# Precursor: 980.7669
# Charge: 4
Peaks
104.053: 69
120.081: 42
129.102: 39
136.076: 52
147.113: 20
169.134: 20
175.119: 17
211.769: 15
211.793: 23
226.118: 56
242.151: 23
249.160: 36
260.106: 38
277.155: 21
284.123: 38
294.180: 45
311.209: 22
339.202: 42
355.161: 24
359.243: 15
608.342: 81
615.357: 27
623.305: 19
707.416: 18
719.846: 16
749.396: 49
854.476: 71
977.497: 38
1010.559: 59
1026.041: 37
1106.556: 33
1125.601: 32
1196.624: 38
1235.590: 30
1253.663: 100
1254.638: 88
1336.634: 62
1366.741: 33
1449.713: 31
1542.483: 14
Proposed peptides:
1) KDGKLPVVNFAAGGVATPADAALMMQLGADGVFVGSGIFK - 0.90
Modifications: none
Elemental formula: C177H283N45O51S2
Calculated monoisotopic mass: 3919.0376 Da
Precursor mass error: +0.2 ppm
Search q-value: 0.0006
Protein match: Pyridoxal 5'-phosphate synthase subunit PdxS (pdxS, P37527)
Position in protein: 201-240
Measured neutral mass: 3919.038 Da
Ion assignments:
147.113  y1
294.180  y2
608.342  y6
707.416  y7
854.476  y8
1010.559  y10
1125.601  y11
1196.624  y12
1253.663  y13
1366.741  y14
1026.041  b22²⁺
129.102  y1-H2O
277.155  y2-NH3
226.118  b2-H2O
284.123  b3-NH3
242.151  internal-QL
260.106  internal-MQ
355.161  internal-PADA
104.053  Imm-M
120.081  Imm-F

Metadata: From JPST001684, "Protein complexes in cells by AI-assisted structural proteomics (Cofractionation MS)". The biological source of the sample is Bacillus subtilis subsp. subtilis str. 168. The study maps protein–protein interactions in Bacillus subtilis by combining in-cell crosslinking MS, co-fractionation MS and AlphaFold-Multimer structure prediction. In this co-fractionation dataset, lysates of cells crosslinked in vivo with DSSO and of untreated cells (three replicates each) were separated by size exclusion chromatography and fractions analysed by label-free LC-MS/MS to compare co-elution profiles. Sample conditions: strain: 168. The digesting enzyme was trypsin. Measurements were performed with Q Exactive as the instrument.